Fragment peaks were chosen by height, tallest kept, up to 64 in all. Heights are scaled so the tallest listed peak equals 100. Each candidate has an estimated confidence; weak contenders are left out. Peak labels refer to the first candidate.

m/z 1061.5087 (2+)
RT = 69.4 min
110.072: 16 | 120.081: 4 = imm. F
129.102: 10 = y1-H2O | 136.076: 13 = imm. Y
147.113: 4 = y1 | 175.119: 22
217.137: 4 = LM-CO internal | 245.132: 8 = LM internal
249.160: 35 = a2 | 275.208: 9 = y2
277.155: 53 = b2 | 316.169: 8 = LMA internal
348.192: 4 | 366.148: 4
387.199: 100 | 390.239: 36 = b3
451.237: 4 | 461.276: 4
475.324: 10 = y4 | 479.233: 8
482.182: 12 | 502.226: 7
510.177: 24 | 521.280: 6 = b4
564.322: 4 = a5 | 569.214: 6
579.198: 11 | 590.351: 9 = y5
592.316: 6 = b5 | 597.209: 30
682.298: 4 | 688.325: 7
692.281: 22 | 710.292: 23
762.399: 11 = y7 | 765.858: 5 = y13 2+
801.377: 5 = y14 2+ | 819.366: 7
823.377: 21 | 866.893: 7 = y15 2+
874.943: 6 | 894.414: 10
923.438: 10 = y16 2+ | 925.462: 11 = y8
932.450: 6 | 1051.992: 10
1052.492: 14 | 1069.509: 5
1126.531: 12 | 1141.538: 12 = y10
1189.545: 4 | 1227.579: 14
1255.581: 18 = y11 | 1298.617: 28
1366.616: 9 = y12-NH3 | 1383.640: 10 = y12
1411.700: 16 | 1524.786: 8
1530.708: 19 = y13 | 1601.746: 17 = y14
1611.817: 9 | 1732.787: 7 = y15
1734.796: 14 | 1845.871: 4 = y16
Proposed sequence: YILMAFQNSEYGDDSIKK
Posterior probability: 0.99
Modified residues: none | Theoretical neutral mass: 2121.0089 Da | Protein: PAX3- and PAX7-binding protein 1 (PAXBP1, Q9Y5B6) | Position in protein: 807-824 | Precursor neutral mass: 2121.003 Da

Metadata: Derived from Homo sapiens. The sample: material: bladder tissue; method: LC-MS/MS, Q Exactive HF. Digestion: trypsin. Note that fragmentation was by HCD.